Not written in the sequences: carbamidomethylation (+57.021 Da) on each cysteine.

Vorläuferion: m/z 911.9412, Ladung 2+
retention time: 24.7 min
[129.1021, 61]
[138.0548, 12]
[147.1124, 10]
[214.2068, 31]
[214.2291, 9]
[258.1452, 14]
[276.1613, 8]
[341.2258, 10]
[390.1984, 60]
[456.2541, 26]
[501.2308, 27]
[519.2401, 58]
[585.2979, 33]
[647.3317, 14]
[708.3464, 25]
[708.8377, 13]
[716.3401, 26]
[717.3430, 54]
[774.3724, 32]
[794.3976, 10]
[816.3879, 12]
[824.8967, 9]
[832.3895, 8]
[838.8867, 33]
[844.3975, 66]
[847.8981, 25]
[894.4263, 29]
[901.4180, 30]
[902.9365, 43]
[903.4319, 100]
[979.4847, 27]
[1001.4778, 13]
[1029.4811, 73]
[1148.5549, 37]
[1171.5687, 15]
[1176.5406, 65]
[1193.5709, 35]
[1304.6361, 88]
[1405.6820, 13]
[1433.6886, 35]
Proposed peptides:
- LARDEMQGQFKENEK | 99%
Modified residues: none
Molecular formula: C76H123N23O27S
Monoisotopic mass: 1821.8679 Da
Precursor error: -0.1 ppm
Intensity explained: 85%
Protein: Myosin motor domain-containing protein (DPMN_026642, A0A9D4RDQ0)
Protein positions: 1559-1573
Organism: Dreissena polymorpha
Fragment ions:
[129.1021, 61] (y1-18)
[138.0548, 12] (?)
[147.1124, 10] (y1)
[214.2068, 31] (?)
[214.2291, 9] (?)
[258.1452, 14] (y2-18)
[276.1613, 8] (?)
[341.2258, 10] (b3)
[390.1984, 60] (y3)
[456.2541, 26] (b4)
[501.2308, 27] (y4-18)
[519.2401, 58] (y4)
[585.2979, 33] (b5)
[647.3317, 14] (y5)
[708.3464, 25] (b12-18^2)
[708.8377, 13] (b12-17^2)
[716.3401, 26] (b6)
[717.3430, 54] (b12^2)
[774.3724, 32] (b13^2)
[794.3976, 10] (y6)
[816.3879, 12] (?)
[824.8967, 9] (?)
[832.3895, 8] (?)
[838.8867, 33] (b14^2)
[844.3975, 66] (b7)
[847.8981, 25] (?)
[894.4263, 29] (?)
[901.4180, 30] (b8)
[902.9365, 43] (precursor-18^2)
[903.4319, 100] (precursor-17^2)
[979.4847, 27] (y8)
[1001.4778, 13] (a9)
[1029.4811, 73] (b9)
[1148.5549, 37] (a10)
[1171.5687, 15] (?)
[1176.5406, 65] (b10)
[1193.5709, 35] (?)
[1304.6361, 88] (b11)
[1405.6820, 13] (a12)
[1433.6886, 35] (b12)

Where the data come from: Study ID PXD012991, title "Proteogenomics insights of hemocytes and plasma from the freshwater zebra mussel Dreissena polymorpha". The sample was prepared from Dreissena polymorpha. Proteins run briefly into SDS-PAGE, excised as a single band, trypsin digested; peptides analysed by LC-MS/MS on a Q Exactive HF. The digestion used trypsin.